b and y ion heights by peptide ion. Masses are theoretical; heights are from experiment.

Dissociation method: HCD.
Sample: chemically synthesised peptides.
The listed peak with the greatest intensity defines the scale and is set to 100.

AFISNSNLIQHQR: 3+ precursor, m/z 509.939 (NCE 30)
175.119: 7 y(1)+
219.113: 35 b(2)+
303.178: 11 y(2)+
332.197: 2 b(3)+
440.236: 21 y(3)+
454.757: 3 y(7)++
498.273: 16 y(8)++
555.294: 25 y(9)++
568.295: 33 y(4)+
598.810: 100 y(10)++
655.352: 75 y(11)++
681.379: 29 y(5)+
794.463: 8 y(6)+
908.506: 9 y(7)+
995.538: 12 y(8)+
1109.581: 3 y(9)+
1196.613: 2 y(10)+

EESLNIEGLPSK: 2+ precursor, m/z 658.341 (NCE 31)
147.113: 19 y(1)+
234.145: 11 y(2)+
259.092: 30 b(2)+
331.198: 100 y(3)+
346.124: 8 b(3)+
444.282: 6 y(4)+
501.303: 23 y(5)+
573.251: 2 b(5)+
630.346: 36 y(6)+
743.430: 20 y(7)+
857.473: 35 y(8)+
970.557: 10 y(9)+
1057.589: 18 y(10)+

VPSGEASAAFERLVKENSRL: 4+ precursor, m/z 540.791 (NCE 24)
132.102: 21 y(1)+
197.128: 18 b(2)+
284.160: 3 b(3)+
309.664: 2 y(5)++
372.228: 2 y(9)+++
373.711: 2 y(6)++
464.265: 4 y(11)+++
470.225: 3 b(5)+
487.944: 5 y(12)+++
489.278: 3 y(4)+
511.623: 3 y(13)+++
540.634: 82 y(14)+++
564.313: 10 y(15)+++
607.327: 8 y(16)+++
618.321: 4 y(5)+
622.359: 4 y(10)++
626.334: 23 y(17)+++
655.345: 100 y(18)+++
658.336: 3 b(13)++
687.696: 82 y(19)+++
695.894: 14 y(11)++
707.870: 3 b(14)++
731.412: 9 y(12)++
746.416: 5 y(6)+
766.931: 7 y(13)++
810.447: 9 y(14)++
845.965: 4 y(15)++
982.513: 2 y(18)++